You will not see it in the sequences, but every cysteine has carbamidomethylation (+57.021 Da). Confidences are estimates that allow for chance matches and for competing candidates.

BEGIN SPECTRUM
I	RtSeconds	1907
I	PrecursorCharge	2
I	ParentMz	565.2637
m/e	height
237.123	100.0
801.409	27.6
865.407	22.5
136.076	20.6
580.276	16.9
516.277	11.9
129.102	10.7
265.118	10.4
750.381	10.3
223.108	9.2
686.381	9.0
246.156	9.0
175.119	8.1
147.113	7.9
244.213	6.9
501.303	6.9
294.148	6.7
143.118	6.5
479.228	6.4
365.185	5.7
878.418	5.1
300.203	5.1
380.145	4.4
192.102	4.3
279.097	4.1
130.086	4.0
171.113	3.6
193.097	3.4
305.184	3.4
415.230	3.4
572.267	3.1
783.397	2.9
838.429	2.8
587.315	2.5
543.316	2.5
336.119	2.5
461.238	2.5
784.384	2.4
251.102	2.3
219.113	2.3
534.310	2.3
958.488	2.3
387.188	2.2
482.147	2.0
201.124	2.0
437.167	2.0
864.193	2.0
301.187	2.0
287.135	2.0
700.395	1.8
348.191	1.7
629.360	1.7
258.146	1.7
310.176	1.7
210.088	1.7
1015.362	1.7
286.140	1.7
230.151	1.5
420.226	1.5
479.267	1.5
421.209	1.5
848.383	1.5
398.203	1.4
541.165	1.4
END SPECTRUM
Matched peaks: 129.102 y1-18; 130.086 y1-17; 136.076 immonium Y; 143.118 int GI-28; 147.113 y1; 171.113 int GI; 230.151 y2-64; 237.123 a2; 251.102 int YD-28; 265.118 b2; 279.097 int YD; 286.140 int DGI; 287.135 int TNA; 294.148 y2; 301.187 y3-64; 336.119 int YDG; 365.185 y3; 380.145 b3; 387.188 int DGIT; 415.230 y4-64; 437.167 b4; 479.228 y4; 516.277 y5-64; 580.276 y5; 629.360 y6-64; 686.381 y7-64; 750.381 y7; 801.409 y8-64; 848.383 y8-17; 865.407 y8
Match: TYDGITNAM(ox)K (99%)
Elemental formula: C47H76N12O18S | Calculated monoisotopic mass: 1128.5121 Da | Mass error: +0.6 ppm | Observed mass: 1128.513 Da | Stretches of unproven order: T1-Y2

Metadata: This sample is of Entamoeba histolytica HM-1:IMSS origin. Sample details: strain: HM-1:IMSS; material: trophozoites; genotype: empty vector (pEhEx-HA mock); treatment: DSP crosslinking; medium: BIS medium; extract: anti-HA co-immunoprecipitation eluate. The protease here was trypsin. Mass spectrometer: Orbitrap Fusion Lumos.